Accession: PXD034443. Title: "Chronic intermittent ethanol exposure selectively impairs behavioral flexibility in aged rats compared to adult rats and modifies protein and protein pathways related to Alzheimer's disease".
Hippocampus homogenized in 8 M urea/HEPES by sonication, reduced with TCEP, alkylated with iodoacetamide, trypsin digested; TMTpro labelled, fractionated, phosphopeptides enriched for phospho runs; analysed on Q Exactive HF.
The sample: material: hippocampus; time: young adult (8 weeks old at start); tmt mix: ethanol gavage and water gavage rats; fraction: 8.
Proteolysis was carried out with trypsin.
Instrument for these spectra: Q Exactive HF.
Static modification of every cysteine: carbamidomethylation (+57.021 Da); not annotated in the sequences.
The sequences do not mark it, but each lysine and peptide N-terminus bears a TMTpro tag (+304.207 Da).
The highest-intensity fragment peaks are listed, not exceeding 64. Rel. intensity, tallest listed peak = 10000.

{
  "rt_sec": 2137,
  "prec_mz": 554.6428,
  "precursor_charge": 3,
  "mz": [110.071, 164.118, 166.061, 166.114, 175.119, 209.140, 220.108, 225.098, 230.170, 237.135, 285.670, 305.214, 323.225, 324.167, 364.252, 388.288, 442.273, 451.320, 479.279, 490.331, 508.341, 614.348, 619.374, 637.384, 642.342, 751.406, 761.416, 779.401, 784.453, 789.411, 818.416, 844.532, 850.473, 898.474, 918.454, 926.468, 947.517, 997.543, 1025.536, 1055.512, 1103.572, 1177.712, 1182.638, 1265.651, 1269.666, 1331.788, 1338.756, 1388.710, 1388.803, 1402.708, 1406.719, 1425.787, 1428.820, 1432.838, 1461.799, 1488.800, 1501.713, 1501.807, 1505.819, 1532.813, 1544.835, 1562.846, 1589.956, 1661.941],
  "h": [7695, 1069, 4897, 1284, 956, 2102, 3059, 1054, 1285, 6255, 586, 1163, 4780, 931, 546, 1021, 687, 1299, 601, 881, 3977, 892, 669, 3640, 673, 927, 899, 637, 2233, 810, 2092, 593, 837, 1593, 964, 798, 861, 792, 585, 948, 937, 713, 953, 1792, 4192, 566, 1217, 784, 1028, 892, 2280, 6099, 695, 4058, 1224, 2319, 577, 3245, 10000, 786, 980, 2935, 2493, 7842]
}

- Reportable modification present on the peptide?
  None to report.

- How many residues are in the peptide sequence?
  A total of 9 residues.

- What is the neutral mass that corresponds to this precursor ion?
  (m/z − 1.00728) × 3 = 1660.907 Da.

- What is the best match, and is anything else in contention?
  VHSSYFEGK, near certain, 98%

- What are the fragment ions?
  110.07 (immonium H), 508.34 (y2), 637.38 (y3), 784.45 (y4), 451.32 (y1), 305.21 (intact tag), 1103.57 (y7-H2O), 490.33 (y2-H2O), 947.52 (y5), 997.54 (a6), 619.37 (y3-H2O), 1025.54 (b6)

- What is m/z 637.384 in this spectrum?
  m/z 637.384 is identified as y3, representing the last 3 residues (EGK), charge 1+.

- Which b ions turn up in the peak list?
  b6.

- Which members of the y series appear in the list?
  y1, y2, y3, y4 and y5.

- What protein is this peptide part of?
  IQ motif and SEC7 domain-containing protein 1 (Iqsec1, A0A0G2JUG7), residues 187 to 195.